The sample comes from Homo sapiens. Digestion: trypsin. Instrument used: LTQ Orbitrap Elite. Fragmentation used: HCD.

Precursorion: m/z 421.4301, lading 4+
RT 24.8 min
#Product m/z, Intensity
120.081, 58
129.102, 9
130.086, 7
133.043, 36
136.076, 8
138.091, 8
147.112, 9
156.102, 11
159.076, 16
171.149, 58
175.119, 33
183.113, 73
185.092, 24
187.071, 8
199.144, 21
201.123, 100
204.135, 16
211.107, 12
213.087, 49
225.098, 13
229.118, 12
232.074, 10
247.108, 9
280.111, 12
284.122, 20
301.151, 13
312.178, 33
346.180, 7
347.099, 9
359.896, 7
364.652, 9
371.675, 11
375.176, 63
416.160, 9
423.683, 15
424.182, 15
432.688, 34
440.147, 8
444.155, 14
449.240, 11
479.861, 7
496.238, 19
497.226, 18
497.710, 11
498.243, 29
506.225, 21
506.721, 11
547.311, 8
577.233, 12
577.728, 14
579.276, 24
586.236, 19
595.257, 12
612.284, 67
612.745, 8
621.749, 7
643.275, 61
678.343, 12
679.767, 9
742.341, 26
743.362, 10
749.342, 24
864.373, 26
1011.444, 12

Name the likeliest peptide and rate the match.
EVPDAC(cam)FN(deam)HNGEHR
Estimated confidence: firm, 99%

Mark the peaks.
175.12 [y1]; 312.18 [y2]; 498.24 [y4]; 612.28 [y5]; 749.34 [y6]; 375.18 [y6^2]; 864.37 [y7]; 432.69 [y7^2]; 1011.44 [y8]; 506.23 [y8^2]; 586.24 [y9^2]; 229.12 [b2]; 621.75 [b11^2]; 595.26 [y5-NH3]; 423.68 [y7-H2O^2]; 424.18 [y7-NH3^2]; 497.71 [y8-NH3^2]; 577.23 [y9-H2O^2]; 577.73 [y9-NH3^2]; 211.11 [b2-H2O]; 612.75 [b11-H2O^2]; 201.12 [a2]; 159.08 [int(DA-CO)]; 185.09 [int(PD-CO)]; 187.07 [int(DA)]; 213.09 [int(PD)]; 232.07 [int(AC(cam))]; 284.12 [int(PDA)]; 347.10 [int(DAC(cam))]; 444.16 [int(PDAC(cam))]; 120.08 [F immonium]; 133.04 [C(cam) immonium]

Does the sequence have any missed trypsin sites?
None.

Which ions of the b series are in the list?
b2 and b11.

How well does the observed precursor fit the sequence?
Using the theoretical m/z of 421.4299, one obtains an error of +0.6 ppm.